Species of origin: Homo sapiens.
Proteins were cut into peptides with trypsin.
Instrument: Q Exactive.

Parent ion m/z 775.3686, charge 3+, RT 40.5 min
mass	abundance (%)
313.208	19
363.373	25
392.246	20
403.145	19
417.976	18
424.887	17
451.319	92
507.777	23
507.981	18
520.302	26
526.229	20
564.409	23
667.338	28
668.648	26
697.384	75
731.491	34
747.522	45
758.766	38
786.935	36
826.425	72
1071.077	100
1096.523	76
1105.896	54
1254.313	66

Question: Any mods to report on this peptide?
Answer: Yes, as follows: a TMTpro tag on the N-terminus, oxidation on M3 and a TMTpro tag on K15.

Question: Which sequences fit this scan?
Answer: {"[TMTpro]-SQM[Oxidation]TQEASDEAEDMK[TMTpro]": "secure, 99%"}

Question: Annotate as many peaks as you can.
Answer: y1 at 451.319, b7 at 1096.523, y3 at 697.384, y4 at 826.425, b3 at 667.338, b2 at 520.302, b1 at 392.246, EASD internal at 403.145

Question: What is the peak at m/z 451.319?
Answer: The signal at m/z 451.319 is annotated y1: the last residue (K), charge 1+.

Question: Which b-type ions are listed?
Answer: b1, b2, b3 and b7.

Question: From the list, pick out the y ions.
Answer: y1, y3 and y4.